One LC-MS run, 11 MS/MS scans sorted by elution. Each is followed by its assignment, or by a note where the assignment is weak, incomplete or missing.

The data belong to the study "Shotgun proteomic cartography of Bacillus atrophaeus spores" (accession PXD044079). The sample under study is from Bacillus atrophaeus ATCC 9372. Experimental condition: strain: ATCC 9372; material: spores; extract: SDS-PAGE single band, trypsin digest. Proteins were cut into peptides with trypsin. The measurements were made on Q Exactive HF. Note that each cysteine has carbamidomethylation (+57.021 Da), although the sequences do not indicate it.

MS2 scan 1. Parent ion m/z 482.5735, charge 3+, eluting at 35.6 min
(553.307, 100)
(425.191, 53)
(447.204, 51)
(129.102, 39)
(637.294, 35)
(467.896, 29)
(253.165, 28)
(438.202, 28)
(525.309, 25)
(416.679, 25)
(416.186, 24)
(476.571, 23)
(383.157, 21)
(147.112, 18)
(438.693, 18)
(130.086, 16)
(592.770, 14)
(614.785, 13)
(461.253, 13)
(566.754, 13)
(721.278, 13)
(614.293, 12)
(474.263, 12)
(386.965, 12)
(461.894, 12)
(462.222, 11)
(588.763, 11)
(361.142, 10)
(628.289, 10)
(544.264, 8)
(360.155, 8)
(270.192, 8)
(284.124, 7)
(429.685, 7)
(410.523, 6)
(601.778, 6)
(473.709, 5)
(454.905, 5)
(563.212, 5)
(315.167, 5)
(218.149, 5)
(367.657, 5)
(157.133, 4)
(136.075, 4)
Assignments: 147.11 [y1]; 218.15 [y2]; 447.20 [y8²⁺]; 588.76 [y11²⁺]; 270.19 [b2]; 553.31 [b5]; 474.26 [b9²⁺]; 614.79 [b11²⁺]; 129.10 [y1-H2O]; 130.09 [y1-NH3]; 315.17 [y3-NH3]; 438.20 [y8-H2O²⁺]; 438.69 [y8-NH3²⁺]; 253.17 [b2-NH3]; 476.57 [prec-H2O³⁺]; 284.12 [internal PGE]
Suggested sequence: LRPGEPPTVENAK plus a calcium ion in place of two protons (+37.947 Da), site not determined
Estimated confidence: 40%
Also possible: n/a

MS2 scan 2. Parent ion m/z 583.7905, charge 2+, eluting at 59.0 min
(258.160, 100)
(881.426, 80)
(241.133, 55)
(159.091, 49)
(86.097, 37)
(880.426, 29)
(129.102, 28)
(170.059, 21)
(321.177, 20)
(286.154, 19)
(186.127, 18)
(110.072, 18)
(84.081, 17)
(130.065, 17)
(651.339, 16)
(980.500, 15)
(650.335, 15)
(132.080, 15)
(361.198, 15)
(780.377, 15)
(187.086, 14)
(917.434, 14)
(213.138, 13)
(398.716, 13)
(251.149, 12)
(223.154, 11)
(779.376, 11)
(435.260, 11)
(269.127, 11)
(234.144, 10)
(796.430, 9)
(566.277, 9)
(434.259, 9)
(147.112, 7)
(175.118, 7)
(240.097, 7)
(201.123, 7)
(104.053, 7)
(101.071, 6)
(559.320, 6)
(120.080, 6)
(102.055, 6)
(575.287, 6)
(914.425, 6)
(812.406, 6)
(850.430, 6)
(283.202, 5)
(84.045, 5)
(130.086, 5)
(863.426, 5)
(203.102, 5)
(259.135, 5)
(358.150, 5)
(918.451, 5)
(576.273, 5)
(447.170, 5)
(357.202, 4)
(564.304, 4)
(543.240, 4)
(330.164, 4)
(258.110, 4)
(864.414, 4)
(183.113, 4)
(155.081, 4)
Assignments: 147.11 [y1]; 234.14 [y2]; 321.18 [y3]; 434.26 [y4]; 650.34 [y6]; 779.38 [y7]; 880.43 [y8]; 286.15 [b2]; 129.10 [y1-H2O]; 130.09 [y1-NH3]; 914.43 [b8-H2O]; 258.16 [a2]; 330.16 [internal VTE]; 447.17 [internal TESE]; 84.05 [imm. E-H2O]; 84.08 [imm. K-NH3]; 86.10 [imm. L/I]; 102.06 [imm. E]; 159.09 [imm. W]; 651.34 [y6+i]; 780.38 [y7+i]; 881.43 [y8+i]
Suggested sequence: WVTESELSSK isolated at M+1
Estimated confidence: 99%
Also possible: n/a

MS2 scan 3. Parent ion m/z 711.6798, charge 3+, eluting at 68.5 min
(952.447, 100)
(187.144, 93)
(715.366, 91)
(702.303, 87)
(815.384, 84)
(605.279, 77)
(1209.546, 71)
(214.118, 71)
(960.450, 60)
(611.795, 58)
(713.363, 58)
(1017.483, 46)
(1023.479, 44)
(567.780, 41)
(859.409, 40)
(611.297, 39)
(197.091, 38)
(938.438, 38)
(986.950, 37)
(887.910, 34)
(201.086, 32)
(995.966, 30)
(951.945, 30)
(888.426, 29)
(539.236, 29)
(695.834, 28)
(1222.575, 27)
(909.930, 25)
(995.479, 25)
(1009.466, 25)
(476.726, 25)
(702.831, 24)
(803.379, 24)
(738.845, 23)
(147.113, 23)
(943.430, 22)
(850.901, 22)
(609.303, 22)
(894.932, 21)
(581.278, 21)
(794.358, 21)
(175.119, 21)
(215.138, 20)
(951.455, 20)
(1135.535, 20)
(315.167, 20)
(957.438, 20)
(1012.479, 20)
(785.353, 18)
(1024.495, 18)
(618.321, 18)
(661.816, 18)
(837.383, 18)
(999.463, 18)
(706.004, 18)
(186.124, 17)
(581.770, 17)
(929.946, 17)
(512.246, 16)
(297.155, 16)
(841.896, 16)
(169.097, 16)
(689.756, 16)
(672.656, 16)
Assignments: 147.11 [y1]; 618.32 [y7]; 715.37 [y8]; 738.85 [y15²⁺]; 859.41 [y17²⁺]; 909.93 [y18²⁺]; 960.45 [y19²⁺]; 1017.48 [y20²⁺]; 214.12 [b2]; 315.17 [b3]; 794.36 [y16-NH3²⁺]; 850.90 [y17-NH3²⁺]; 951.46 [y19-H2O²⁺]; 951.95 [y19-NH3²⁺]; 197.09 [b2-NH3]; 297.16 [b3-H2O]; 186.12 [a2]; 706.00 [prec-NH3³⁺]
Suggested sequence: VNTTIQISDTGIHPGSGVGNK with a calcium ion in place of two protons (+37.947 Da); the site is not settled
Estimated confidence: 40%
Also possible: n/a

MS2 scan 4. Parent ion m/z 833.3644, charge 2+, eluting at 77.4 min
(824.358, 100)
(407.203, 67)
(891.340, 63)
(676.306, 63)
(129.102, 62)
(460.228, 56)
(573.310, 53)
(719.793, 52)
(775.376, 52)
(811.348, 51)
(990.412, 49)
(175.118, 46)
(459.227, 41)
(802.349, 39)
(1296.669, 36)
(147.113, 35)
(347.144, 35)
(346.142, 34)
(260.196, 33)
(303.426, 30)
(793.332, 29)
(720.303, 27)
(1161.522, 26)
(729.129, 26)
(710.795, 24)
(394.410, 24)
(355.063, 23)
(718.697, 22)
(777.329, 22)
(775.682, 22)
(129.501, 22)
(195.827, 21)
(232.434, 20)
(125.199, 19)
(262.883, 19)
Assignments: 175.12 [y1]; 407.20 [y3]; 676.31 [y6]; 775.38 [y7]; 719.79 [y13²⁺]; 891.34 [b8]; 990.41 [b9]; 710.80 [y13-H2O²⁺]; 824.36 [prec-H2O²⁺]
Suggested sequence: LNPNEAVDVPGDMTR and a calcium ion in place of two protons (+37.947 Da), position not fixed by the fragments
Estimated confidence: 40%
Also possible: n/a

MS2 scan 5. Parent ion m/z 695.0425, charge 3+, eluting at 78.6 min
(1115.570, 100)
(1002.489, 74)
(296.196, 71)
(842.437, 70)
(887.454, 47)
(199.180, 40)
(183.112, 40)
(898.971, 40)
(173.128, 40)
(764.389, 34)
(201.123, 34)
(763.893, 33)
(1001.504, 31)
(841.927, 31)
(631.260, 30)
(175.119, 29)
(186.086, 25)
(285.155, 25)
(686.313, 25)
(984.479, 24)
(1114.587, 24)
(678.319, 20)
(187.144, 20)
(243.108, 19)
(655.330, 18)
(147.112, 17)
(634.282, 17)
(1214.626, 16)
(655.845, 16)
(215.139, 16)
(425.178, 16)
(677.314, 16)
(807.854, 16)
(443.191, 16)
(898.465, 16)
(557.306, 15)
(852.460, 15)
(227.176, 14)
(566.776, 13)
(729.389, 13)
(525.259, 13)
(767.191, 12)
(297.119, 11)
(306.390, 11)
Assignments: 147.11 [y1]; 557.31 [y5]; 729.39 [y7]; 887.45 [y9]; 1002.49 [y10]; 1115.57 [y11]; 1214.63 [y12]; 764.39 [y15²⁺]; 201.12 [b2]; 984.48 [y10-H2O]; 183.11 [b2-H2O]; 296.20 [b3-H2O]; 852.46 [b8-NH3]; 173.13 [a2]; 186.09 [internal AN]; 187.14 [internal TL-CO]; 199.18 [internal LI-CO]; 215.14 [internal TL]; 227.18 [internal LI]; 243.11 [internal NQ]
Suggested sequence: VTLIEANQVLN(+0.98)GTTAHTTAK
Estimated confidence: 85%
Also possible: n/a

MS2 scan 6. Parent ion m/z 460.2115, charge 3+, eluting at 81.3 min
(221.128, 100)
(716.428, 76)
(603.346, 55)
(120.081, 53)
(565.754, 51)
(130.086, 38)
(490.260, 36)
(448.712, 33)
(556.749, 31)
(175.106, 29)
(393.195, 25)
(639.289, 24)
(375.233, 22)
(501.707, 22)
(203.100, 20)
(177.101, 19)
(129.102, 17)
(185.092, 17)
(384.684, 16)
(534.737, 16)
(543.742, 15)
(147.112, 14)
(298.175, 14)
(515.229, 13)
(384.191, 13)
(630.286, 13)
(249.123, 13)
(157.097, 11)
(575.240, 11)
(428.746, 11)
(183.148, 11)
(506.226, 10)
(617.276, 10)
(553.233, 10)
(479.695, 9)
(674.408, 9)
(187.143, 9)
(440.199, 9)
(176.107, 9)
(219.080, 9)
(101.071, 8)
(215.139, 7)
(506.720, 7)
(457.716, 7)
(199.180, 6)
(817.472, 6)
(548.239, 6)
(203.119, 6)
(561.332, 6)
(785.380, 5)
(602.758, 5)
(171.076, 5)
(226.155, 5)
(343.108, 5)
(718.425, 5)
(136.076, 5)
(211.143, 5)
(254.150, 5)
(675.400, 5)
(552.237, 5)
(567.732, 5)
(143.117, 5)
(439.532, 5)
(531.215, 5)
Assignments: no assignments
Suggested sequence: unidentified

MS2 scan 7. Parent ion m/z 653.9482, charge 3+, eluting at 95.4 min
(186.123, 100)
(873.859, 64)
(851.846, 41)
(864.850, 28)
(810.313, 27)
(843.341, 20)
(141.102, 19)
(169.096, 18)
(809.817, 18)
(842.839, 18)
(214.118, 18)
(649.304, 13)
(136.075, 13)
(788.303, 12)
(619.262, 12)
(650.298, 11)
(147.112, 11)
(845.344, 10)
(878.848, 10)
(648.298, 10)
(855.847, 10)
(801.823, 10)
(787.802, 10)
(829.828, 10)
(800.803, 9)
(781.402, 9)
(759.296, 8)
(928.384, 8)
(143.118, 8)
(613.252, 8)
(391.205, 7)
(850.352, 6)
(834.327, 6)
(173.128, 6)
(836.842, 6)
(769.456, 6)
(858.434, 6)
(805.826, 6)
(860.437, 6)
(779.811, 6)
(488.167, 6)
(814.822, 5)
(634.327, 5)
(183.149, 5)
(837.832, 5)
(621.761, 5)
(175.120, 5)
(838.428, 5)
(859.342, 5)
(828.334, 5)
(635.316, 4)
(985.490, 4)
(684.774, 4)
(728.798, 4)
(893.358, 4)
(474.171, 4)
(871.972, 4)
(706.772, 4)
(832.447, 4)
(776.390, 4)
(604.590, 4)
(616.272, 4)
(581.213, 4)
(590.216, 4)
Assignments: 147.11 [y1]; 781.40 [y7]; 391.21 [y7²⁺]; 838.43 [y8]; 985.49 [y9]; 684.77 [y12²⁺]; 801.82 [y14²⁺]; 845.34 [y15²⁺]; 873.86 [y16²⁺]; 214.12 [b2]; 836.84 [y15-NH3²⁺]; 864.85 [y16-H2O²⁺]; 186.12 [a2]
Suggested sequence: NVGSFSESEFGPTFTSTK with a calcium ion in place of two protons (+37.947 Da) (unlocalised)
Estimated confidence: 40%
Also possible: n/a

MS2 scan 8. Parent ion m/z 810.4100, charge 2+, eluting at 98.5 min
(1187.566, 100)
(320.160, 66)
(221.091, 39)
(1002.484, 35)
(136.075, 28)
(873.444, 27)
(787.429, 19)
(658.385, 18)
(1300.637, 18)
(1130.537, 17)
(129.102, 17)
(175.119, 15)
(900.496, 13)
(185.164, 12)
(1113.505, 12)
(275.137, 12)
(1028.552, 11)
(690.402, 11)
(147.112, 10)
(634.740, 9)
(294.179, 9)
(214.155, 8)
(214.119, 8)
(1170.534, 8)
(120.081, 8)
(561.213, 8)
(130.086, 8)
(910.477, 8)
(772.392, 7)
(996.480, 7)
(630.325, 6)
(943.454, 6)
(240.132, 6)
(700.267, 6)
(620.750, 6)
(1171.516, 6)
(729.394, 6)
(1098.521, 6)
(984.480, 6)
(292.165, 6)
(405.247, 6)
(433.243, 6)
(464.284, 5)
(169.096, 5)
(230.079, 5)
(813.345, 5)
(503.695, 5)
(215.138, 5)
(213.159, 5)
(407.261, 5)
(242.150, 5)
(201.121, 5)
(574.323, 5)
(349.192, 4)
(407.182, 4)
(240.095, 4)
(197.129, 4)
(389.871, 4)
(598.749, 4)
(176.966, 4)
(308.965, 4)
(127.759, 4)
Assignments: 147.11 [y1]; 294.18 [y2]; 407.26 [y3]; 464.28 [y4]; 772.39 [y8]; 873.44 [y9]; 1002.48 [y10]; 1130.54 [y11]; 1187.57 [y12]; 1300.64 [y13]; 221.09 [b2]; 320.16 [b3]; 433.24 [b4]; 129.10 [y1-H2O]; 130.09 [y1-NH3]; 984.48 [y10-H2O]; 1113.51 [y11-NH3]; 1170.53 [y12-NH3]; 292.17 [a3]; 405.25 [a4]; 185.16 [internal VI-CO]; 213.16 [internal VI]; 120.08 [imm. F]; 136.08 [imm. Y]
Suggested sequence: YGVIGQETN(-17.03)GPGGLFK
Estimated confidence: 70%
Also possible: n/a

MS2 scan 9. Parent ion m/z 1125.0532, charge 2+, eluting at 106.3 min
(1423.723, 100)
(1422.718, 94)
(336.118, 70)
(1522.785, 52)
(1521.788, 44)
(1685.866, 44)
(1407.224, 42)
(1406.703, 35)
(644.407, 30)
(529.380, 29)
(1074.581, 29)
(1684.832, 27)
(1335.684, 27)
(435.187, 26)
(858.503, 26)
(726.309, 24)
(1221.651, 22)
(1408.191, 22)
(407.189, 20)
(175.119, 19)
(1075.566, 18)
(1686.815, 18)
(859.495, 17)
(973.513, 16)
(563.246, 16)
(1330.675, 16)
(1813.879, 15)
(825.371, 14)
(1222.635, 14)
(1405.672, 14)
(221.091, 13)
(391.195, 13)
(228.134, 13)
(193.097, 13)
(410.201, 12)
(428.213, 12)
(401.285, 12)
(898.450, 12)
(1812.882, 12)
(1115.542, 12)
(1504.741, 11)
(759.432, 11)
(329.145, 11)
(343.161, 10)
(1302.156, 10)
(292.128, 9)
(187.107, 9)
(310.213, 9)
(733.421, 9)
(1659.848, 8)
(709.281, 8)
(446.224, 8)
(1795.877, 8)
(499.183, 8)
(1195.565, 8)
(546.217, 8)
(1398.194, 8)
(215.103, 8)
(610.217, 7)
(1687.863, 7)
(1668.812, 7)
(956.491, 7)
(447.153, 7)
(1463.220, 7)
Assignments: 175.12 [y1]; 401.29 [y3]; 529.38 [y4]; 644.41 [y5]; 759.43 [y6]; 858.50 [y7]; 1074.58 [y9]; 1221.65 [y10]; 1335.68 [y11]; 1422.72 [y12]; 1521.79 [y13]; 1684.83 [y14]; 956.49 [y16²⁺]; 221.09 [b2]; 336.12 [b3]; 435.19 [b4]; 563.25 [b5]; 726.31 [b6]; 825.37 [b7]; 1504.74 [y13-NH3]; 1795.88 [y15-NH3]; 898.45 [y15-NH3²⁺]; 546.22 [b5-NH3]; 709.28 [b6-NH3]; 193.10 [a2]; 407.19 [a4]; 1115.54 [prec-NH3²⁺]; 187.11 [internal VS]; 215.10 [internal DV]; 228.13 [internal VQ]; 292.13 [internal QY]; 343.16 [internal DVQ]; 391.20 [internal VQY]; 1423.72 [y12+i]; 1522.79 [y13+i]
Suggested sequence: GYDVQYVSNFTDVDDKLIR isolated at M+2
Estimated confidence: 99%
Also possible: n/a

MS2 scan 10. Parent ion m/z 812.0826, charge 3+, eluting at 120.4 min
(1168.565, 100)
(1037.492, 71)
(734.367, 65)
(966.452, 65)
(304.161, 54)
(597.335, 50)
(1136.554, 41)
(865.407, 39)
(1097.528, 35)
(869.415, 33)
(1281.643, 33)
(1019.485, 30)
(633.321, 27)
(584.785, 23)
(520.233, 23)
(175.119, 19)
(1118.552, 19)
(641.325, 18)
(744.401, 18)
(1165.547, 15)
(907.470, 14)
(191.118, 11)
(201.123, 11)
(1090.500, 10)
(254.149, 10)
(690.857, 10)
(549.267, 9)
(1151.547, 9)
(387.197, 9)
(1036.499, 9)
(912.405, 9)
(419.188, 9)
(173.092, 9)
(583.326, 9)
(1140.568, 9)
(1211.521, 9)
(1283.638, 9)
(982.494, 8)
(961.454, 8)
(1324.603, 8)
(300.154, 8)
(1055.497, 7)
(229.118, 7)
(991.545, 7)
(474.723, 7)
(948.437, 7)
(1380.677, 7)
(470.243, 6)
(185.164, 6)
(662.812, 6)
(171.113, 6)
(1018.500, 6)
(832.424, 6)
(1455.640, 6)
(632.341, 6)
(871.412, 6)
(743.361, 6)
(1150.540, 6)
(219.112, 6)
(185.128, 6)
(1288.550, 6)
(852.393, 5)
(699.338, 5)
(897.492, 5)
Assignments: 175.12 [y1]; 304.16 [y2]; 419.19 [y3]; 520.23 [y4]; 633.32 [y5]; 734.37 [y6]; 865.41 [y7]; 966.45 [y8]; 1037.49 [y9]; 1136.55 [y10]; 948.44 [y8-H2O]; 474.72 [y8-H2O²⁺]; 1019.49 [y9-H2O]; 1118.55 [y10-H2O]; 1151.55 [y21-H2O²⁺]; 171.11 [internal VA]; 173.09 [internal AT]; 185.13 [internal AI]; 201.12 [internal DI-CO]; 229.12 [internal DI]; 300.15 [internal IDA]
Suggested sequence: IPM(+15.99)LQNGDIDAIVATMTITDER isolated at M+1
Estimated confidence: 70%
Also possible: IPMLQNGDIDAIVATM(+15.99)TITDER isolated at M+1 [15%]

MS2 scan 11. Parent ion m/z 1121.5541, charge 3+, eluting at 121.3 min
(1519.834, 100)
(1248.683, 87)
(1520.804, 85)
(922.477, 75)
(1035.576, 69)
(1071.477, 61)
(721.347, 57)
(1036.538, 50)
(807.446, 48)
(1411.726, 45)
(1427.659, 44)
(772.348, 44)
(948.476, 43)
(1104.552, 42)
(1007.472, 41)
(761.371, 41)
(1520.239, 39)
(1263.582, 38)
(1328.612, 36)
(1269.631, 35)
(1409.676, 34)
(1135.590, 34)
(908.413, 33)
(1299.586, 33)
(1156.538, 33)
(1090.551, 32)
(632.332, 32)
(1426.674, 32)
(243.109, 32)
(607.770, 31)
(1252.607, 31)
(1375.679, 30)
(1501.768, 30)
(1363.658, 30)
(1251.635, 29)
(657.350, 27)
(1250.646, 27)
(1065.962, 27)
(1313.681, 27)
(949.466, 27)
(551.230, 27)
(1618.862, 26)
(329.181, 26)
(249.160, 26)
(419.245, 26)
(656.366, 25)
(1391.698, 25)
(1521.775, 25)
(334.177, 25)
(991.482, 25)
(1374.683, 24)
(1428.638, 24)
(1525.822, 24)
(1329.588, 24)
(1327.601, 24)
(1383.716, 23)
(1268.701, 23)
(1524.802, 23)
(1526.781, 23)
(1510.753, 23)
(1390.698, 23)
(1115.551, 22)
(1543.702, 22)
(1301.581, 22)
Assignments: 632.33 [y6]; 761.37 [y7]; 908.41 [y8]; 1071.48 [y9]; 1299.59 [y11]; 1427.66 [y13]; 334.18 [b3]; 1007.47 [y9-CH4SO]; 1520.24 [b29-NH3²⁺]; 249.16 [a2]
Suggested sequence: YLGLTASVIHAADVLYMNGADIYM(+15.99)ESGALER isolated at M+3
Estimated confidence: 55%
Also possible: YLGLTASVIHAADVLYMN(+0.98)GADIYM(+15.99)ESGALER isolated at M+2 [5%]